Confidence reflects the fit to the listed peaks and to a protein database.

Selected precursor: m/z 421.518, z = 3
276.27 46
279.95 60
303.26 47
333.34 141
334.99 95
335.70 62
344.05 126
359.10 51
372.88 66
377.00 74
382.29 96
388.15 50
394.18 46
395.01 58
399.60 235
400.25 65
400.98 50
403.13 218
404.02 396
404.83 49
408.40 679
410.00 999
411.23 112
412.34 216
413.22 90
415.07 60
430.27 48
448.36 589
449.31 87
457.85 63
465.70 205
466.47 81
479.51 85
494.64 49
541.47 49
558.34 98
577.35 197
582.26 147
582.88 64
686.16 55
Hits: {"EHYQQEDGTR": 0.99}
Modified residues: none
Bonds covered: 5 of 9
Neutral mass: 1261.532 Da
Order not fixed by the main ion series: E1-Q4, T9-R10
Peak identities: 276.27 = y2 | 333.34 = y3 | 448.36 = y4 | 577.35 = y5 | 558.34 = b4 | 344.05 = b5++ | 408.40 = b6++ | 465.70 = b7++ | 412.34 = b3-H2O | 334.99 = b5-H2O++ | 449.31 = y4 iso1

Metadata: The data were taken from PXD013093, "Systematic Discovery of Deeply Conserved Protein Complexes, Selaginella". Source species: Selaginella moellendorffii. Digestion enzyme: trypsin. For these measurements the instrument was Orbitrap Fusion Lumos. MS2 resolution: low (0.5 m/z tolerance).